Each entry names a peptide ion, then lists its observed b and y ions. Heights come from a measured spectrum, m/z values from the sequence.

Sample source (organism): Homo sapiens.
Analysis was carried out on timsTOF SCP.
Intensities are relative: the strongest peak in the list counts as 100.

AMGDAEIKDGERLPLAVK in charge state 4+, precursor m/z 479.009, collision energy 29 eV
549.319	100	y10++
613.367	50	y11++
640.439	44	y6
669.909	50	y12++
734.430	41	y13++
742.364	38	b14++
769.949	70	y14++
855.973	51	y16++
1225.726	33	y11

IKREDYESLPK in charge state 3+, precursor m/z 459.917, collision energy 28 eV
244.166	41	y2
321.682	72	b5++
357.250	68	y3
403.214	32	b6++
444.282	45	y4
511.251	100	b8++
568.783	41	y9++
573.324	34	y5
632.830	66	y10++
642.357	62	b5
805.420	41	b6
1021.495	39	b8
1134.579	26	b9

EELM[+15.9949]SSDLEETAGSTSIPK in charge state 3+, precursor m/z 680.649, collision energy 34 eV
259.092	55	b2
431.237	56	y9++
519.212	47	b4
545.329	55	y5
632.361	36	y6
689.383	100	y7
760.420	66	y8
761.368	71	y15++
808.303	34	b7
861.468	28	y9
921.387	52	b8
990.510	32	y10
1050.430	55	b9

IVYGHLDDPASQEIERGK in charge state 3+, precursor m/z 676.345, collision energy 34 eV
360.235	20	y3
376.223	16	b3
430.235	23	y7++
433.245	8	b4
457.224	29	b8++
473.751	21	y8++
489.278	28	y4
505.751	18	b9++
509.270	24	y9++
557.796	100	y10++
570.303	12	b5
584.785	17	b11++
602.362	5	y5
615.310	26	y11++
648.815	22	b12++
683.388	17	b6
713.336	7	b13++
729.365	42	y13++
731.405	22	y6
797.895	18	y14++
798.414	17	b7
826.405	16	y15++
859.463	23	y7
907.937	18	y16++
912.450	13	b16++
913.441	20	b8
946.495	17	y8
957.471	22	y17++
1017.532	20	y9
1081.531	5	b10
1114.585	14	y10
1168.563	17	b11
1296.622	7	b12

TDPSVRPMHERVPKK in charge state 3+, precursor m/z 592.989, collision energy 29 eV
275.208	13	y2
372.261	39	y3
627.430	31	y5
639.367	19	y10++
703.354	8	b12++
732.417	53	y12++
751.880	27	b13++
756.473	22	y6
780.943	100	y13++
815.928	41	b14++
838.457	58	y14++
893.532	21	y7

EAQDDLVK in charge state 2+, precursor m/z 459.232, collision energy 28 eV
246.181	41	y2
329.146	29	b3
359.265	67	y3
474.292	75	y4
589.319	73	y5
717.378	100	y6
771.352	30	b7
788.415	20	y7

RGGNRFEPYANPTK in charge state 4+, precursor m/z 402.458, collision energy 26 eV
248.160	100	y2
271.151	76	b3
344.686	66	b6++
345.213	83	y3
395.708	60	y7++
409.207	54	b7++
457.733	78	b8++
459.256	61	y4
530.293	53	y5
539.265	97	b9++
817.406	40	b7
914.459	43	b8

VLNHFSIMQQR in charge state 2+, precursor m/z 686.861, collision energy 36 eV
327.203	74	b3
431.236	80	y3
464.262	69	b4
562.277	100	y4
611.330	71	b5
675.361	77	y5
698.362	60	b6
762.393	100	y6
811.446	66	b7
909.461	72	y7
942.487	57	b8
1046.520	75	y8
1070.545	52	b9
1160.563	18	y9

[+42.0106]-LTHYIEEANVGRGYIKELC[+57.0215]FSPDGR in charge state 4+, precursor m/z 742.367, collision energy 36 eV
635.309	85	b11++
741.870	100	b13++
742.864	62	y12++
823.402	79	b14++
984.491	72	y17++
1113.521	73	b9

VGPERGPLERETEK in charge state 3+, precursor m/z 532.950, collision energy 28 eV
383.193	37	b4
661.347	64	b12++
720.876	94	y12++
725.868	68	b13++
749.386	100	y13++
791.389	17	y6
935.495	66	b9

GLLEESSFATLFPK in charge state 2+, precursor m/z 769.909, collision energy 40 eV
244.166	53	y2
284.197	71	b3
391.234	73	y3
413.239	100	b4
504.318	71	y4
542.282	63	b5
605.366	66	y5
676.403	80	y6
823.471	53	y7
863.415	38	b8
910.503	68	y8
997.535	41	y9
1126.578	36	y10
1255.620	47	y11

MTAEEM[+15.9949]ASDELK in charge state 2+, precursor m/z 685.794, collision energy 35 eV
233.095	81	b2
304.133	100	b3
389.239	76	y3
433.175	55	b4
504.266	77	y4
562.218	33	b5
591.298	40	y5
662.336	93	y6
709.253	50	b6
780.290	89	b7
809.371	46	y7
938.414	31	y8
1067.456	36	y9
1111.392	36	b10
1138.493	39	y10
1239.541	48	y11